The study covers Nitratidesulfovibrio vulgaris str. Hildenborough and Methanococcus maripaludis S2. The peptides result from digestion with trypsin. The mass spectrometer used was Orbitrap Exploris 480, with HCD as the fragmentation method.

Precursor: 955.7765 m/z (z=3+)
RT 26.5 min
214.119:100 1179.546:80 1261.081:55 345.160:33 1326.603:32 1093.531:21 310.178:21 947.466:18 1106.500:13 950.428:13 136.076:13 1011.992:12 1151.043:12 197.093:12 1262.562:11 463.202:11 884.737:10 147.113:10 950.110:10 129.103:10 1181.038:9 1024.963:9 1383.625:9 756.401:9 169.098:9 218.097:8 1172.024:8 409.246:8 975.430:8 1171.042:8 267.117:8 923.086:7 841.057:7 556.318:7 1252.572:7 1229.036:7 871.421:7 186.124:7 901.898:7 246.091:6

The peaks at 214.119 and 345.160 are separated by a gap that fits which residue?
Spacing 131.041 -> methionine (M), residue mass 131.040.

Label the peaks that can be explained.
y1 (147.113), y2 (310.178), y3 (409.246), y4 (556.318), y6 (756.401), y7 (871.421), y10 (1179.546), y17^2 (947.466), y18^2 (1011.992), y19^2 (1093.531), y20^2 (1151.043), y22^2 (1261.081), y22^3 (841.057), y23^2 (1326.603), y23^3 (884.737), y24^2 (1383.625), b2 (214.119), b3 (345.160), b22^2 (1229.036), y1-18 (129.103), y21-17^2 (1171.042), y22-17^2 (1252.572), b2-17 (197.093), a2 (186.124), precursor-17^3 (950.110), int PA (169.098), int NM-28 (218.097), int NM (246.091), imm. Y (136.076)

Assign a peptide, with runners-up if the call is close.
VNMYGDYEYRPAVGANGHDEAFVYK 99%